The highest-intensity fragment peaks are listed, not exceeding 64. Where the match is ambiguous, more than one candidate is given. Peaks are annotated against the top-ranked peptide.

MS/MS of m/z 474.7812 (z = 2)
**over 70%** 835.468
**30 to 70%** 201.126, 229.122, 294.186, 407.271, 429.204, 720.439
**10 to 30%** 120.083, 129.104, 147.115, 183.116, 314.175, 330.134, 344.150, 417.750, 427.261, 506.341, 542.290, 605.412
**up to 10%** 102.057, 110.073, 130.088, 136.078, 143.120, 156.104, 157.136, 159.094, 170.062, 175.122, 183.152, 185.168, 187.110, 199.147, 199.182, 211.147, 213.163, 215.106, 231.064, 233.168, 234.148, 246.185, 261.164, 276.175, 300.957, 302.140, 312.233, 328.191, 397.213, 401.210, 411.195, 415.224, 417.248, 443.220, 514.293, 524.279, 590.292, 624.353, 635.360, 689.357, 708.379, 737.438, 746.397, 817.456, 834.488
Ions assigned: y1 (147.115), y2 (294.186), y3 (407.271), y4 (506.341), y5 (605.412), y6 (720.439), y7 (835.468), b2 (229.122), b3 (344.150), b4 (443.220), b5 (542.290), y1-H2O (129.104), y1-NH3 (130.088), y2-H2O (276.175), y7-H2O (817.456), b5-H2O (524.279), a2 (201.126), a4 (415.224), a5 (514.293), internal VL-CO (185.168), internal DV-CO (187.110), internal VV (199.147), internal VL (213.163), internal DV (215.106), internal DD (231.064), internal LF-CO (233.168), internal LF (261.164), internal VVL (312.233), internal DVV (314.175), internal DDV (330.134), internal DVVL (427.261), internal DDVV (429.204), immonium F (120.083)
Call: IDDVVLFK (0.99)
Formula: C45H73N9O13
Theoretical neutral mass: 947.5328 Da
Measured neutral mass: 947.548 Da
Residues the ladder does not order: none

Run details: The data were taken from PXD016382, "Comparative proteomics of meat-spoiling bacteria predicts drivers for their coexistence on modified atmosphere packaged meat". Sample conditions: material: bacterial cells; medium: meat simulation medium; time: exponential growth phase. Digestion enzyme: trypsin. MS2 spectra: HCD, acquired on Q Exactive HF-X.